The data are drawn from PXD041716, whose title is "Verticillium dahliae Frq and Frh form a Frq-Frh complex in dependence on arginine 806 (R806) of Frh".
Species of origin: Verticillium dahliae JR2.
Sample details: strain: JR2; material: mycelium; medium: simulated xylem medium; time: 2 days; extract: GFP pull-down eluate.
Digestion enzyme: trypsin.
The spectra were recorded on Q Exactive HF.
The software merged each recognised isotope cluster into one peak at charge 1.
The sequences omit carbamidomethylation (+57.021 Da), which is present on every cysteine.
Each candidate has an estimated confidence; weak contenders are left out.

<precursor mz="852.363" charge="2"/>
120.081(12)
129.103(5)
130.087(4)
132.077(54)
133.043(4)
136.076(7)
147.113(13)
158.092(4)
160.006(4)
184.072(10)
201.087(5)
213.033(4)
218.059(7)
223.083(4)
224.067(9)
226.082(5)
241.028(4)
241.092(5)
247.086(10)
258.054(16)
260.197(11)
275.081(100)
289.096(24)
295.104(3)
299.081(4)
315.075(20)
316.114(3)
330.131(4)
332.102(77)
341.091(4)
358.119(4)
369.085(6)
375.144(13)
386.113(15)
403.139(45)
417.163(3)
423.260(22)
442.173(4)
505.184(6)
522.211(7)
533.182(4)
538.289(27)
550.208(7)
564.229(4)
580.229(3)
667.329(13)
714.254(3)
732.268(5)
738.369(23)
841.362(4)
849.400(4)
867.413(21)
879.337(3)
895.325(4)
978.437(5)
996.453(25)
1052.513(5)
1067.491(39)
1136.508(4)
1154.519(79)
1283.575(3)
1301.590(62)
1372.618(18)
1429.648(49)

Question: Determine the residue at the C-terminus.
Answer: K, that is, lysine.

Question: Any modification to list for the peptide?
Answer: No, none to report.

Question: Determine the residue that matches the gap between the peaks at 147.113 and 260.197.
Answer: They sit 113.084 apart, and that matches leucine or isoleucine (L/I) (residue mass 113.084).

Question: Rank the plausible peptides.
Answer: NCGAFSAEEAEDYLK
Est. probability: 99%
Alternative assignments: none close

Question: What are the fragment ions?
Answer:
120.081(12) [imm. F]
129.103(5) [y1-H2O]
130.087(4) [y1-NH3]
132.077(54) [unknown]
133.043(4) [imm. C(cam)]
136.076(7) [imm. Y]
147.113(13) [y1]
158.092(4) [unknown]
160.006(4) [unknown]
184.072(10) [unknown]
201.087(5) [int. AE]
213.033(4) [unknown]
218.059(7) [int. CG]
223.083(4) [unknown]
224.067(9) [unknown]
226.082(5) [unknown]
241.028(4) [unknown]
241.092(5) [unknown]
247.086(10) [a2]
258.054(16) [b2-NH3]
260.197(11) [y2]
275.081(100) [b2]
289.096(24) [int. CGA]
295.104(3) [unknown]
299.081(4) [unknown]
315.075(20) [b3-NH3]
316.114(3) [int. AED]
330.131(4) [int. AEE]
332.102(77) [b3]
341.091(4) [unknown]
358.119(4) [unknown]
369.085(6) [unknown]
375.144(13) [a4]
386.113(15) [b4-NH3]
403.139(45) [b4]
417.163(3) [int. SAEE]
423.260(22) [y3]
442.173(4) [unknown]
505.184(6) [unknown]
522.211(7) [a5]
533.182(4) [b5-NH3]
538.289(27) [y4]
550.208(7) [b5]
564.229(4) [unknown]
580.229(3) [unknown]
667.329(13) [y5]
714.254(3) [unknown]
732.268(5) [unknown]
738.369(23) [y6]
841.362(4) [unknown]
849.400(4) [y7-H2O]
867.413(21) [y7]
879.337(3) [unknown]
895.325(4) [unknown]
978.437(5) [y8-H2O]
996.453(25) [y8]
1052.513(5) [unknown]
1067.491(39) [y9]
1136.508(4) [y10-H2O]
1154.519(79) [y10]
1283.575(3) [y11-H2O]
1301.590(62) [y11]
1372.618(18) [y12]
1429.648(49) [y13]

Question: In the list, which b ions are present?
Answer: b2, b3, b4 and b5.